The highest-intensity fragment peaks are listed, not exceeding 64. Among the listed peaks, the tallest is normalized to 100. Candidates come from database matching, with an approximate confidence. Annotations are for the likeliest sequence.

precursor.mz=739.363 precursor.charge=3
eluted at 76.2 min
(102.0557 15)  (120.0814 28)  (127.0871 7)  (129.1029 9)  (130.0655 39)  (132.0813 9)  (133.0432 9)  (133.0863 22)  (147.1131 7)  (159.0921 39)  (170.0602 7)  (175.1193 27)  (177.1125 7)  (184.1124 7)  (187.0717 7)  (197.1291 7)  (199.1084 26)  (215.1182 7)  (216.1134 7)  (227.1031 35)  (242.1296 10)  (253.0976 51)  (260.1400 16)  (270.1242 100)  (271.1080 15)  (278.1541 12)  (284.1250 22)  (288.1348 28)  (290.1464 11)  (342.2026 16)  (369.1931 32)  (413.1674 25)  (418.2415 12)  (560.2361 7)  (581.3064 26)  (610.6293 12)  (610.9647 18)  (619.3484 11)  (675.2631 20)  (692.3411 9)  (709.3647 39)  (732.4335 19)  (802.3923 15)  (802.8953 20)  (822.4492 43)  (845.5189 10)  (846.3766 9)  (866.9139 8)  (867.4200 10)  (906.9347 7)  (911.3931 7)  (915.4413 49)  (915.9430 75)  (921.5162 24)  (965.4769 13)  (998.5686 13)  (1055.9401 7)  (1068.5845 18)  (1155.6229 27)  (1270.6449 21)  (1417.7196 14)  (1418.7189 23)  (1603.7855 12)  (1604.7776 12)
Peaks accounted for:
102.0557 → imm E
120.0814 → imm F
159.0921 → imm W
175.1193 → y1
187.0717 → internal EG
197.1291 → internal VP
199.1084 → internal PE-28
227.1031 → internal PE
260.1400 → a2
270.1242 → b2-18
284.1250 → internal PEG
288.1348 → b2
290.1464 → y2
369.1931 → b3-18
413.1674 → internal PEGE
418.2415 → y3
560.2361 → internal PEGEF
581.3064 → y4
610.6293 → y15^3
610.9647 → y15^3 M+1
675.2631 → internal PEGEFD
692.3411 → y5-17
709.3647 → y5
802.3923 → y13^2
802.8953 → y13^2 M+1
822.4492 → y6
866.9139 → y14^2
867.4200 → y14^2 M+1
906.9347 → y15-17^2
915.4413 → y15^2
915.9430 → y15^2 M+1
921.5162 → y7
1068.5845 → y8
1155.6229 → y9
1270.6449 → y10
1417.7196 → y11
1418.7189 → y11 M+1
1603.7855 → y13
1604.7776 → y13 M+1
Candidate peptides:
- WTVPEGEFDSFVIQYKDR (very strong, 99%)
Molecular formula: C103H146N24O31; Monoisotopic mass: 2215.0586 Da; Matched intensity: 74%; Protein match: Tenascin-X (TNXB, P22105); Protein's organism: Homo sapiens; Observed mass: 2215.067 Da; Order not fixed by the main ion series: W1-T2, G6-E7

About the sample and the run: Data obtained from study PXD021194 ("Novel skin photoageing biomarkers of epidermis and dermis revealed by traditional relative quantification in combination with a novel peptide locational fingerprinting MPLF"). The sample was prepared from Homo sapiens. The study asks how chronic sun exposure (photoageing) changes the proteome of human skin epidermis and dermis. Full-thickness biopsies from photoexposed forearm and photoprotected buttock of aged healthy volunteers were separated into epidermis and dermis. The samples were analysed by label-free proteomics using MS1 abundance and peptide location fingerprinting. Digestion enzyme: trypsin. Which instrument? Q Exactive.